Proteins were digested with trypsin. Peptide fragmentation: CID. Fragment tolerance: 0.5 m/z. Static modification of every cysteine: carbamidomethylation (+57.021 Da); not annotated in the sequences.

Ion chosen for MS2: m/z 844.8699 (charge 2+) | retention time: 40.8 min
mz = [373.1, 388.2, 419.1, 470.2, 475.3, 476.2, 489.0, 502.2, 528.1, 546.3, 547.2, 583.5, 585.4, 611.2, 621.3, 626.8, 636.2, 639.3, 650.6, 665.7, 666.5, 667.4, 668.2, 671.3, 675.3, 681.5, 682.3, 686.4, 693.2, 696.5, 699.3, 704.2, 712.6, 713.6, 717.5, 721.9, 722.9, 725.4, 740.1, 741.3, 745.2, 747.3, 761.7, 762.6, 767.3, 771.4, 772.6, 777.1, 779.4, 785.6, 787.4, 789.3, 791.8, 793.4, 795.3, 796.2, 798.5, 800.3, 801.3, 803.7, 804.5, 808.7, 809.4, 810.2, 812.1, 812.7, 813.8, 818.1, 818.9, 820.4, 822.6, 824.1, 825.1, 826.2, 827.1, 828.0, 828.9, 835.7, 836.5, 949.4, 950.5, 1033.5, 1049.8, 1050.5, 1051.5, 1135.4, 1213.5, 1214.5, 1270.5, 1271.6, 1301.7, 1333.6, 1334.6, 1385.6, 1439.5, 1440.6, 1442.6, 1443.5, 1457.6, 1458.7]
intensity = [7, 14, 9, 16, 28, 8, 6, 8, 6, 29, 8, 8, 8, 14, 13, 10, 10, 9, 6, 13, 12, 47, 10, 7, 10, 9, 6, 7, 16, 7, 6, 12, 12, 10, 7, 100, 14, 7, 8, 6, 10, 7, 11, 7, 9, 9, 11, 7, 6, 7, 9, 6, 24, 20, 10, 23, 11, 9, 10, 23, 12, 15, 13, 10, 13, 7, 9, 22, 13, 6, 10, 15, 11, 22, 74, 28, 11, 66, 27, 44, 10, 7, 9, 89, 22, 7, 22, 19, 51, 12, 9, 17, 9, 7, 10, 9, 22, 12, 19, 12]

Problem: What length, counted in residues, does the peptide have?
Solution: Its length is 16 residues.

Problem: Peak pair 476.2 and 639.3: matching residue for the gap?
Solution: Gap: 163.1 | Match: tyrosine (Y) | Residue mass: 163.1

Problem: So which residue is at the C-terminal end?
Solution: Arginine [R].

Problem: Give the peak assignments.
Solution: y4 388.2 | y5 +S 475.3 | y6 +A 546.3 | y7 +E 675.3 | y9 +NC 949.4 | y10 +T 1050.5 | y11 +Y 1213.5 | y12 +G 1270.5 | y13 +D 1385.6 | y14 +G 1442.6 | y14 2+ 721.9 | y15 2+ +V 771.4 | b4 419.1 | b5 +G 476.2 | b6 +Y 639.3 | b14 1457.6 | y10-NH3 1033.5 | b6-H2O 621.3 | a6 611.2 | precursor-H2O 2+ 835.7 | y6 isotope 547.2 | y9 isotope 950.5 | y10 isotope 1051.5 | y12 isotope 1271.6 | y14 isotope 1443.5 | b14 isotope 1458.7

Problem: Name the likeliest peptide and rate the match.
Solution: FVGDGYTNCEASGVGR, high

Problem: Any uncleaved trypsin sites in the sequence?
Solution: Zero missed sites.

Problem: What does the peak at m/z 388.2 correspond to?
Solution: Peak at m/z 388.2, assigned y4: the last 4 residues (GVGR), charge 1+.

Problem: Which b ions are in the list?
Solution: b4, b5, b6 and b14.